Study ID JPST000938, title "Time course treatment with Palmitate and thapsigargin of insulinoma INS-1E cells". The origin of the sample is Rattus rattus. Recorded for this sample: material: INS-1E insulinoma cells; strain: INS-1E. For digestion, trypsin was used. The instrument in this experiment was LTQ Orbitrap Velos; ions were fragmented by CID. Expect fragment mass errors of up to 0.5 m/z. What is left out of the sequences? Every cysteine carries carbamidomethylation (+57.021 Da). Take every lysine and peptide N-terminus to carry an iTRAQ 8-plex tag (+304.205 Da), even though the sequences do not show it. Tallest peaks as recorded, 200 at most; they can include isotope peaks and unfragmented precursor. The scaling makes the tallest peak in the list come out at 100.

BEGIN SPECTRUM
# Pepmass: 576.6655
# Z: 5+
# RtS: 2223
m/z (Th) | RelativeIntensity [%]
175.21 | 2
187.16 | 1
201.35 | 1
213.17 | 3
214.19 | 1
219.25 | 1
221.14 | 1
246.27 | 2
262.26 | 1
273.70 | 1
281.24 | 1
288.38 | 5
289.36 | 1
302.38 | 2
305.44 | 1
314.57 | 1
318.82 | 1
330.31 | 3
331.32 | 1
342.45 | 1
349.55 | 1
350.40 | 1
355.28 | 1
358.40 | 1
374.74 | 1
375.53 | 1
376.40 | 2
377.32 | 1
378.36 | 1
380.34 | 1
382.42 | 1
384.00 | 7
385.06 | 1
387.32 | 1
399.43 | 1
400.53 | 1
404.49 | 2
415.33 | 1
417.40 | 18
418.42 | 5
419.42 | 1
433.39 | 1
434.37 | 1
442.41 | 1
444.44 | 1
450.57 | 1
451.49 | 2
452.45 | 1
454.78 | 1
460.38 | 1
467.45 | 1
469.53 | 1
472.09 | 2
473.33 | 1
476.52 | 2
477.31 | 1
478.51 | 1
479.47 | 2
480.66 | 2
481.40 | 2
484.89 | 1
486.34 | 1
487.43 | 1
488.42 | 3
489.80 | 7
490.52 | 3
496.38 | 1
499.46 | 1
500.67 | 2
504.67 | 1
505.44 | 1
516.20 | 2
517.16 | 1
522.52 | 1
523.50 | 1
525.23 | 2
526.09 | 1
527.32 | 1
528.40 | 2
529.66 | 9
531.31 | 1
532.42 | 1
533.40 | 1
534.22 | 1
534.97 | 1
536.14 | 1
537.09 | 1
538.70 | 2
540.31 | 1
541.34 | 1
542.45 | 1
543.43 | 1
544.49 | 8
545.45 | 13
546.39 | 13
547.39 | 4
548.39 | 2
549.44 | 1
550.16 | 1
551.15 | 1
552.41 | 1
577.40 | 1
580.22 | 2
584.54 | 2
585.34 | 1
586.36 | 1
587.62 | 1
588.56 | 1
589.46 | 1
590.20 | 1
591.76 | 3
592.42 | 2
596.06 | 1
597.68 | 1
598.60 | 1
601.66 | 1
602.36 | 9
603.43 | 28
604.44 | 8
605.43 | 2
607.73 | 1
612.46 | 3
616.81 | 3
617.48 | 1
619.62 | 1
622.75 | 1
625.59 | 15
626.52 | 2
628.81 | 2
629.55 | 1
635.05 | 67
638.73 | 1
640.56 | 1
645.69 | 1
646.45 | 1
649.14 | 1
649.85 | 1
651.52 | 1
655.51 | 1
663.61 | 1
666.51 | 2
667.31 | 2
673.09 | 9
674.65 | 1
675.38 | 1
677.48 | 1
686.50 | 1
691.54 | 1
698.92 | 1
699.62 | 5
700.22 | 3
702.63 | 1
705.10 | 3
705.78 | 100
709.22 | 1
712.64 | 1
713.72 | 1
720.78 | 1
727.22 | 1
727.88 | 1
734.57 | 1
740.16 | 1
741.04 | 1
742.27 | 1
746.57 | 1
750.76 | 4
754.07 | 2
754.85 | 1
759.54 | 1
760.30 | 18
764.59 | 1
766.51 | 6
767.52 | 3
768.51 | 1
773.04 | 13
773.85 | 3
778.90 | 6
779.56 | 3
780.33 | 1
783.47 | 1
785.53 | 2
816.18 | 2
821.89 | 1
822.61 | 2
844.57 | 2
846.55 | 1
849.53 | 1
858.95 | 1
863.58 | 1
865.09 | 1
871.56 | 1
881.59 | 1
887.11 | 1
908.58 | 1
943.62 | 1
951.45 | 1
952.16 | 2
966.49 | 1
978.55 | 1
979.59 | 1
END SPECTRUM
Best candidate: GHHLAHYRAS[Phospho]EEEPDYGEELR
Match confidence: toss-up, 45%
Close rivals: GHHLAHY[Phospho]RASEEEPDYGEELR (toss-up, 40%); something unlisted (long shot, 15%)
The peaks do not settle the modification site.
From protein: Secretogranin-1 (Chgb, O35314)
Explained peaks, taking the likeliest candidate:
ion	m/z
y2	288.38
y6++	384.00
y3	417.40
y3 13C	418.42
b6++	479.47
b2-H2O	481.40
y8++	489.80
y4	546.39
y4 13C	547.39
b13-H3PO4+++	602.36
y5	603.43
y5 13C	604.44
b13+++	635.05
b15-H3PO4+++	673.09
b15+++	705.78
y6	766.51
y6 13C	767.52